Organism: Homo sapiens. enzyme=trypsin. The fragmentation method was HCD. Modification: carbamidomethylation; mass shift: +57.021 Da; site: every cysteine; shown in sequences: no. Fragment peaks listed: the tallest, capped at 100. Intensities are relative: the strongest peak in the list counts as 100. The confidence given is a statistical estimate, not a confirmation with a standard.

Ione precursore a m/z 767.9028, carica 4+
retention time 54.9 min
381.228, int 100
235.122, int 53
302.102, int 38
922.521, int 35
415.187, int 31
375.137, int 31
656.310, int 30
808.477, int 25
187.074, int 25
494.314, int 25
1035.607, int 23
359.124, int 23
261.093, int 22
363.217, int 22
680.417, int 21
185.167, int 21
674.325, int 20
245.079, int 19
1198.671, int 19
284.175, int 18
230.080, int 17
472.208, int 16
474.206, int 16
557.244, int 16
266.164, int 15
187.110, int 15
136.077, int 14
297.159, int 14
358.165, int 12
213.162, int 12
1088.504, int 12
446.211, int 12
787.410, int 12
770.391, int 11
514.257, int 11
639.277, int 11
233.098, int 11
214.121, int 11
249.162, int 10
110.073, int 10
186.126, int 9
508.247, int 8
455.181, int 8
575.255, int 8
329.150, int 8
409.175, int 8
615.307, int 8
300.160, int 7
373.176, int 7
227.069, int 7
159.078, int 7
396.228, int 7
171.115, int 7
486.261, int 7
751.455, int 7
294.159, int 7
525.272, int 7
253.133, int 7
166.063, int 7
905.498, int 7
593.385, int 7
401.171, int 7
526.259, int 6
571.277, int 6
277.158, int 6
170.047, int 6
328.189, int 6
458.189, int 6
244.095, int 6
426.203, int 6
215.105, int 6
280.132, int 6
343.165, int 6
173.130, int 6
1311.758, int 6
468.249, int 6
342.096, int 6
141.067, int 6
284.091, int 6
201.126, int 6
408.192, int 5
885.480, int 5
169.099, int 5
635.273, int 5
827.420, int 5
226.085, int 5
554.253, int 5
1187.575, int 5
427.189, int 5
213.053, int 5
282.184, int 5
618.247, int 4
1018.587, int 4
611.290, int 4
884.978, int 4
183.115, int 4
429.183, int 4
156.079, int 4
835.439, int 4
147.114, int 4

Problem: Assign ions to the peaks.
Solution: 381.228 y3; 235.122 int(PH); 302.102 int(GED); 922.521 y9; 415.187 int(LGED); 375.137 b3; 656.310 b6-H2O; 808.477 y8; 187.074 int(GE); 494.314 y4; 1035.607 y10; 359.124 int(NDE); 261.093 b2; 363.217 y3-H2O; 680.417 y6; 185.167 int(VL-CO); 674.325 b6; 245.079 int(ED); 1198.671 y11; 284.175 y2; 230.080 int(ND); 472.208 int(NDEL); 474.206 b4; 557.244 b5-H2O; 266.164 y2-H2O; 187.110 int(SV); 136.077 Imm-Y; 358.165 int(DEL); 213.162 int(VL); 1088.504 b10; 446.211 a4; 787.410 b7; 770.391 b7-NH3; 233.098 a2; 214.121 int(NV); 249.162 int(LY-CO); 110.073 Imm-H; 186.126 int(NV-CO); 575.255 b5; 329.150 int(VND); 300.160 int(LGE); 227.069 int(ED-H2O); 159.078 int(AS); 396.228 y8-NH3²⁺; 171.115 int(LG); 751.455 y7; 905.498 y9-NH3; 593.385 y5; 401.171 int(GEDV); 277.158 int(LY); 328.189 int(DVI); 244.095 int(EN); 215.105 int(DV); 343.165 int(ENV); 173.130 int(VT-CO); 1311.758 y12; 141.067 int(AS-H2O); 284.091 int(GED-H2O); 201.126 int(VT); 885.480 y16²⁺ M+1; 169.099 int(SV-H2O); 226.085 int(EN-H2O); 1187.575 b11; 1018.587 y10-NH3; 884.978 y16²⁺; 183.115 int(VT-H2O); 835.439 y15²⁺; 147.114 y1

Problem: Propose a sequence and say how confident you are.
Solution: MENVTVLGEDVIVNDELYLNGASVLPHK, very strong